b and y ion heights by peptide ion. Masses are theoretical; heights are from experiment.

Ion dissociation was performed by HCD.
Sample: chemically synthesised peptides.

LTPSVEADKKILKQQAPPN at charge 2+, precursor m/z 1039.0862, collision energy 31
215.1390 23 b2
230.1135 121 y2
327.1663 999 y3
398.2034 68 y4
627.3348 11 b6
654.3206 25 y6
698.3719 10 b7
782.4155 46 y7
876.0067 45 b16(2+)
895.4996 40 y8
924.5331 60 b17(2+)
932.0204 155 y17(2+)
1008.5837 19 y9
1069.5887 31 b10
1136.6786 21 y10
1182.6729 17 b11
1264.7736 25 y11
1295.7570 33 b12
1423.8519 17 b13
1751.0061 80 b16

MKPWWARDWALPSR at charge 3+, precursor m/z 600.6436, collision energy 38
175.1190 389 y1
260.1427 64 b2
359.2037 215 y3
472.2878 62 y4
536.2883 116 y9(2+)
543.3250 55 y5
629.3280 455 y10(2+)
722.3677 365 y11(2+)
729.4042 175 y6
770.8940 999 y12(2+)
844.4312 72 y7

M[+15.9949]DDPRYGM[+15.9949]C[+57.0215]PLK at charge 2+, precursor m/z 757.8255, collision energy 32
147.1128 97 y1
260.1969 16 y2
263.0696 34 b2
357.2496 115 y3
378.0966 61 b3
499.6890 14 b8(2+)
517.2803 23 y4
569.2808 999 y9(2+)
579.7043 26 b9(2+)
626.7943 25 y10(2+)
721.3372 13 y6
794.3138 5 b6
851.3352 5 b7
884.4005 23 y7
998.3706 28 b8
1137.5543 35 y9
1158.4012 40 b9
1368.5381 6 b11

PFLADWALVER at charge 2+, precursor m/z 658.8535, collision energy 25
175.1190 66 y1
245.1284 757 b2
304.1616 81 y2
358.2125 391 b3
403.2299 97 y3
429.2496 209 b4
516.3140 109 y4
536.7929 18 y9(2+)
544.2766 229 b5
587.3511 246 y5
610.3271 53 y10(2+)
730.3559 59 b6
773.4304 374 y6
801.3930 67 b7
888.4574 526 y7
914.4771 64 b8
959.4945 740 y8
1013.5455 23 b9
1072.5786 999 y9
1142.5880 18 b10
1219.6470 222 y10